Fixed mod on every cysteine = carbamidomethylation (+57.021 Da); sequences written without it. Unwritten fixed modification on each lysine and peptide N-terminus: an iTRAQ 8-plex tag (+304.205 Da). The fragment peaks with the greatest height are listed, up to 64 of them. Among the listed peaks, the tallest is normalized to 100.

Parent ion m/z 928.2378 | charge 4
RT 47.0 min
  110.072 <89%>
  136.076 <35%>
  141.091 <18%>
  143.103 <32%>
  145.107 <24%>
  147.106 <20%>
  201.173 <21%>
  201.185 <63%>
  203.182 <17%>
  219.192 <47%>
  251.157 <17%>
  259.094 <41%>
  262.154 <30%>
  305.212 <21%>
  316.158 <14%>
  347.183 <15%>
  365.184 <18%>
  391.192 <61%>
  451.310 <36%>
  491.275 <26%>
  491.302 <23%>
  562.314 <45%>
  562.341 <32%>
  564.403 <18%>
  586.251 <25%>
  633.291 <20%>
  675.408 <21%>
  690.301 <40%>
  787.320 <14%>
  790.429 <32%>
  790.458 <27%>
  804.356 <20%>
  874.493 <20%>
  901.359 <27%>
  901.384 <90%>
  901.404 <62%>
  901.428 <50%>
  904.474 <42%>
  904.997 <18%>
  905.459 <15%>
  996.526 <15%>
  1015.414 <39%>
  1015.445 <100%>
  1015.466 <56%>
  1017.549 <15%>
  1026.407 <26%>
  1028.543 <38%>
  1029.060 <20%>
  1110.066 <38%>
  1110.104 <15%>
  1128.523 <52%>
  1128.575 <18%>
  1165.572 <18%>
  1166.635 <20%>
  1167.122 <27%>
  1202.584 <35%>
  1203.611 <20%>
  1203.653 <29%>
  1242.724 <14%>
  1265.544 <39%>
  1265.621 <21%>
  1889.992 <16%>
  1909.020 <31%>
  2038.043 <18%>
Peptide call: WALDNLADKGDTFYIIHINPNSPDESR
Confidence in the match: confident, 99%
Competing matches: none found
Error: +6.0 ppm | Explained intensity: 42% | Bonds covered: 18 of 26 | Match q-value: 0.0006 | Measured neutral mass: 3708.922 Da | Order not shown by the fragments: A2-L3, A7-D8, K9-T12, S22-D24, S26-R27
What each peak is:
* 110.072 = imm(H)
* 136.076 = imm(Y)
* 262.154 = y2
* 305.212 = intact tag
* 391.192 = y3
* 491.302 = b1
* 586.251 = y5-NH3
* 633.291 = y11^2
* 675.408 = b3
* 690.301 = y6
* 787.320 = y7-NH3
* 790.429 = b4
* 804.356 = y7
* 901.404 = y8
* 904.474 = b5
* 1015.445 = y9
* 1017.549 = b6
* 1028.543 = b13^2
* 1110.066 = b14^2
* 1128.523 = y10
* 1166.635 = b15^2
* 1203.611 = b8
* 1909.020 = b12

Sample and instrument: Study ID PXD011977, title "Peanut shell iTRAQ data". The sample material stems from Arachis hypogaea. Recorded for this sample: run type: fraction series; material: shell; extract: high-pH reversed-phase peptide fraction; itraq channels: mixed treatment conditions. Digestion was done with trypsin. The instrument was TripleTOF 5600.